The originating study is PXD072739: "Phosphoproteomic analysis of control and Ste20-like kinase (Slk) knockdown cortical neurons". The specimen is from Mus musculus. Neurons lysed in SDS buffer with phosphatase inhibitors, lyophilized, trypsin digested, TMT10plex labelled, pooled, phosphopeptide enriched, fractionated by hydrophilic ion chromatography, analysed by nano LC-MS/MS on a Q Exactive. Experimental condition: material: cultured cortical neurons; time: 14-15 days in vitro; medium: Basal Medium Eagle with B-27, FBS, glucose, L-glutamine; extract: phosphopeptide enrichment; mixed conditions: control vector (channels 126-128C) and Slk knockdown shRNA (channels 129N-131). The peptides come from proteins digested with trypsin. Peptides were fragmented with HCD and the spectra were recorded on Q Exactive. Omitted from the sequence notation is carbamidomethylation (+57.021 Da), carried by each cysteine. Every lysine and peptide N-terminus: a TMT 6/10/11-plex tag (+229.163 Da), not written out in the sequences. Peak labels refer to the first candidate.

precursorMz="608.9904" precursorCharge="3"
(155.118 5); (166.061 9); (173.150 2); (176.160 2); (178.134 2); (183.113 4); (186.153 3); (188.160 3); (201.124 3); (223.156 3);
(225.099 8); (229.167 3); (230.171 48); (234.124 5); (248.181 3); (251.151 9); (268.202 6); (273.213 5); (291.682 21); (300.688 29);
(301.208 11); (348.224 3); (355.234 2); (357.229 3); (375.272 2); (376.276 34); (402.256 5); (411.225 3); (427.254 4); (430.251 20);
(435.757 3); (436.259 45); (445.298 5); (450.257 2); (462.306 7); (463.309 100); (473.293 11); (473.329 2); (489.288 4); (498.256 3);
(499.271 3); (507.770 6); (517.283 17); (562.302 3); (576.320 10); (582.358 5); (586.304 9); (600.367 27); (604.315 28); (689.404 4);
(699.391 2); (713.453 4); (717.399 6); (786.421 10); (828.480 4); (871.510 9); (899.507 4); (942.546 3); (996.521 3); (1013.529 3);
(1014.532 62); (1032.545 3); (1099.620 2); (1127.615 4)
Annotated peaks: 376.28 is y1 +K | 463.31 is y2 +S | 600.37 is y3 +H | 300.69 is y3(2+) | 713.45 is y4 +I | 357.23 is y4(2+) | 828.48 is y5 +D | 301.21 is b1 +A | 430.25 is b2 +E | 517.28 is b3 +S | 604.32 is b4 +S | 717.40 is b5 +L | 445.30 is y2-18 | 223.16 is y2-18(2+) | 582.36 is y3-18 | 291.68 is y3-18(2+) | 348.22 is y4-18(2+) | 499.27 is b3-18 | 586.30 is b4-18 | 699.39 is b5-18 | 786.42 is b6-98 | 899.51 is b7-98 | 1014.53 is b8-98 | 1127.62 is b9-98 | 273.21 is a1 | 402.26 is a2 | 489.29 is a3 | 576.32 is a4 | 689.40 is a5 | 183.11 is SL-18 internal | 201.12 is SL internal | 225.10 is HS internal | 251.15 is IH internal | 230.17 is cleaved tag
Potential peptides:
  AESSLS(+79.97)LDIHSK (prob. 99%)
PTMs: phosphorylation on S6 | Molecular formula: C70[13C]8H132N17[15N]2O28P | Calculated monoisotopic mass: 1823.9436 Da | Explained intensity: 76% | Backbone bonds with an ion: 10 of 11 | Protein: Signal-induced proliferation-associated 1-like protein 1 (Sipa1l1, Q8C0T5) | Location: 1367-1378 | Taxon: Mus musculus | Order not fixed by the main ion series: S6-L7